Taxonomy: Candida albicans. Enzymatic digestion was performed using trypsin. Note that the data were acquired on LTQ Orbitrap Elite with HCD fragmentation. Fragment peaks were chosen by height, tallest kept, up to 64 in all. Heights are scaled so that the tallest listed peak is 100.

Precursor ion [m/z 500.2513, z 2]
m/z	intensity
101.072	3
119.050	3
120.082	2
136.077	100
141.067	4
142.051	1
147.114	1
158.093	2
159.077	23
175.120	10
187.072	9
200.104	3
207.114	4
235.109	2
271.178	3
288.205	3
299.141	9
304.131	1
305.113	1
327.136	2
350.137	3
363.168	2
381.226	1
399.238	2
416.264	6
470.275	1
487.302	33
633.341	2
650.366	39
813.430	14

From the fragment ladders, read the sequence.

The neutral mass of the precursor (m/z 500.2513, 2+) is 998.488 Da.

From the C-terminus, the y series, with water plus one proton (19.018) as its origin:
y1 175.120: +156.102 = R
y2 288.205: +113.085 = L/I
y3 416.264: +128.059 = Q
y4 487.302: +71.038 = A
y5 650.366: +163.064 = Y
y6 813.430: +163.064 = Y
The whole peptide (MH+) lies 186.07 above the last y ion, matching a gap, perhaps W, or A + D, or E + G

b series read N-terminus first; origin at a proton (1.007):
b? 187.072: +186.065 = a gap, perhaps W, or A + D, or E + G
b? 350.137: +163.065 = Y

The steps fix [186.065 Da]YYAQLR, where a mass stands for residues that they leave open. Mass does not tell L from I, so L stands for either.

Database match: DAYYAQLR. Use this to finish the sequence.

186.065: DA, 186.064 by calculation
Calculated mass 998.482 Da; observed 998.488 Da.

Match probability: 0.99
Assigned peaks:
ion	m/z
Q immonium	101.072
Y immonium	136.077
y1-NH3	158.093
a2	159.077
y1	175.120
b2	187.072
internal-AQ	200.104
internal-AY-CO	207.114
internal-AY	235.109
y2-NH3	271.178
y2	288.205
internal-YY-CO	299.141
internal-YY	327.136
b3	350.137
internal-YAQ	363.168
y3-NH3	399.238
y3	416.264
y4-NH3	470.275
y4	487.302
y5-NH3	633.341
y5	650.366
y6	813.430